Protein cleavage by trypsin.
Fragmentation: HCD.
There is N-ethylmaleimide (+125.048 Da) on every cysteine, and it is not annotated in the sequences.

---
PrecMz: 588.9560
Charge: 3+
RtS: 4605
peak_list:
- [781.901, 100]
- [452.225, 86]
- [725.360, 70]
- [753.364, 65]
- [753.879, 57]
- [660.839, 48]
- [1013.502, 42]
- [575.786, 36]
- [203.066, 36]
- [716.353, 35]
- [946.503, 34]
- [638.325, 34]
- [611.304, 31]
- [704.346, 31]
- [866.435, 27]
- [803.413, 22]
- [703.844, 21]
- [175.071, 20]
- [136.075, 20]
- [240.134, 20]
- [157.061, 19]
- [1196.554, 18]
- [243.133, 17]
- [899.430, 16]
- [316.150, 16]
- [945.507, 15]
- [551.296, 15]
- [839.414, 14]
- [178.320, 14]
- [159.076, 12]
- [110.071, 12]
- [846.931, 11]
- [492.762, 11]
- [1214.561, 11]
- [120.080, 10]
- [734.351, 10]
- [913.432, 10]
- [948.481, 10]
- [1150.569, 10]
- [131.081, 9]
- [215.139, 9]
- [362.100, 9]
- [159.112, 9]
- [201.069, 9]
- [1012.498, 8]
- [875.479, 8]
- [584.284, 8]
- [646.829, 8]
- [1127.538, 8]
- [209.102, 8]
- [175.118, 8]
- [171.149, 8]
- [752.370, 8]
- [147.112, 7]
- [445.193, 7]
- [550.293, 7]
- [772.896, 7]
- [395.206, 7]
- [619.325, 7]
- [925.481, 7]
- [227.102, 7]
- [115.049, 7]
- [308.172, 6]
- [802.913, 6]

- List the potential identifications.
  1) SDLEVAHFLDSVGGYR (0.99)

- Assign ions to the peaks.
  110.071 (imm H), 115.049 (int(GG)), 120.080 (imm F), 136.075 (imm Y), 175.071 (a2), 175.118 (y1), 203.066 (b2), 209.102 (int(AH)), 215.139 (int(LE-CO)), 243.133 (int(LE)), 308.172 (int(VAH)), 316.150 (b3), 395.206 (y3), 445.193 (b4), 452.225 (y4), 551.296 (y5), 575.786 (y10^2+), 611.304 (y11^2+), 638.325 (y6), 660.839 (y12^2+), 716.353 (y13-H2O^2+), 725.360 (y13^2+), 734.351 (b7-H2O), 753.364 (y7), 772.896 (y14-H2O^2+), 781.901 (y14^2+), 839.414 (y15^2+), 866.435 (y8), 899.430 (b8), 1012.498 (b9), 1013.502 (y9), 1127.538 (b10), 1150.569 (y10), 1196.554 (b11-H2O), 1214.561 (b11)

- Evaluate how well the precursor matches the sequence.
  Calculated m/z: 588.9566; error: -1.0 ppm.

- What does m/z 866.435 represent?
  Assignment for m/z 866.435: y8, i.e. the last 8 residues (LDSVGGYR), charge 1+.

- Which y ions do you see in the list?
  y1, y3, y4, y5, y6, y7, y8, y9, y10, y11, y12, y13, y14 and y15.

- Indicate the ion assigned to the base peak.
  m/z 781.901 is due to y14^2+, that is, the last 14 residues (LEVAHFLDSVGGYR), charge 2+.